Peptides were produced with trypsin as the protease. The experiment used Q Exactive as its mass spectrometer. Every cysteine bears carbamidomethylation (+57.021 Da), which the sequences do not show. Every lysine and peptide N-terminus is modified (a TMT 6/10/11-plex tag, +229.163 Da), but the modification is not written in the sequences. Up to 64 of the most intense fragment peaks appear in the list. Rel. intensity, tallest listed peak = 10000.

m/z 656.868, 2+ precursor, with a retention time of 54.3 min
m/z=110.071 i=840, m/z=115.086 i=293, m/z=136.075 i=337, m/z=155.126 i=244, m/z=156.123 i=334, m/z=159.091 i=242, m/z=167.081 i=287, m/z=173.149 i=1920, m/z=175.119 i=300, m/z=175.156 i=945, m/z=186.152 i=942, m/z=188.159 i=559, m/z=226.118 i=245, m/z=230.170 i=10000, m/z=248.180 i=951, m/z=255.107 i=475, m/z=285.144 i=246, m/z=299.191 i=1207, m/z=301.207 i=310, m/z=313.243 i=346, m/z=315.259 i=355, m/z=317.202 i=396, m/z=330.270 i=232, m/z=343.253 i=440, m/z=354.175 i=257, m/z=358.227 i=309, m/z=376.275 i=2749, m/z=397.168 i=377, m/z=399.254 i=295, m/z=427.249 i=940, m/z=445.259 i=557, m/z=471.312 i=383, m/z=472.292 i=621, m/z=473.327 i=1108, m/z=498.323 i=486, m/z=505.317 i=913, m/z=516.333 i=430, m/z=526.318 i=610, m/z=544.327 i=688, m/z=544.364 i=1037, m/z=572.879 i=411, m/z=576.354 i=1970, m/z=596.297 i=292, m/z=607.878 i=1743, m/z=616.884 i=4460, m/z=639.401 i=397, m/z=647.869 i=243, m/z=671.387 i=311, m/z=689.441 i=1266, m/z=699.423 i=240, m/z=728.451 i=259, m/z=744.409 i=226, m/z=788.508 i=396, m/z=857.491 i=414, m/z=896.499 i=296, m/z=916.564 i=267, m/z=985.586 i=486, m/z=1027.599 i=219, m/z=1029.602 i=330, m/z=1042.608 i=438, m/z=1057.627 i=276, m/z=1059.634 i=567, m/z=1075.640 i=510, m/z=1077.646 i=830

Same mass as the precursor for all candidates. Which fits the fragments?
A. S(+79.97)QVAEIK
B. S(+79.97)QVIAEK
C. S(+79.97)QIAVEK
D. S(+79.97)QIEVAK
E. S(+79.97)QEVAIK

Answer: B (S(+79.97)QVIAEK). The number of matched b and y ions is 5 for A, 7 for B, 5 for C, 4 for D and 4 for E.

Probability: 99%
Annotation: y1 376.275, y2 505.317, y3 576.354, y4 689.441, y5 788.508, y6 916.564, b1 397.168, b2-H3PO4 427.249, b3-H3PO4 526.318, b4-H3PO4 639.401, a3 596.297, prec-H3PO4^2 607.878, intact tag 230.170